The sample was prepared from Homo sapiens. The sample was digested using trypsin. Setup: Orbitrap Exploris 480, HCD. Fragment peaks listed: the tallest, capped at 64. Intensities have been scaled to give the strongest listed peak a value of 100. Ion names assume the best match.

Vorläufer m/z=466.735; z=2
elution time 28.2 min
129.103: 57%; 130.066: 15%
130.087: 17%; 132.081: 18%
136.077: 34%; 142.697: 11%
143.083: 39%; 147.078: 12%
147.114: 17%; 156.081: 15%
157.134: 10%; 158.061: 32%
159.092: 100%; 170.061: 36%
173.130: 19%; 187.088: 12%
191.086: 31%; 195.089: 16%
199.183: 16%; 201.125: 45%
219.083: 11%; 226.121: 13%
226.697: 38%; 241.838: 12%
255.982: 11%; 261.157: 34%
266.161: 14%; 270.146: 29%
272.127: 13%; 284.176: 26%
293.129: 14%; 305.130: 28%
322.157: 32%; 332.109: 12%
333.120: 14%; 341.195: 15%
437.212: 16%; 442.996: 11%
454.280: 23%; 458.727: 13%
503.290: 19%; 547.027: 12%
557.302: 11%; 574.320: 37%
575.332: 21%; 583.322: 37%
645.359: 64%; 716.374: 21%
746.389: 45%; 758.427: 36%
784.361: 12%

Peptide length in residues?
Length: 7 residues.

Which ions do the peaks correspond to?
m/z 147.114: y1 +K
m/z 284.176: y2 +H
m/z 341.195: y3 +G
m/z 454.280: y4 +L
m/z 583.322: y5 +E
m/z 746.389: y6 +Y
m/z 129.103: y1-H2O
m/z 130.087: y1-NH3
m/z 266.161: y2-H2O
m/z 322.157: a2
m/z 136.077: Y immonium
m/z 159.092: W immonium

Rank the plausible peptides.
WYELGHK (confidence 99%)

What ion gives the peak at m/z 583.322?
The peak at m/z 583.322 is the ion y5, which here means the last 5 residues (ELGHK), charge 1+.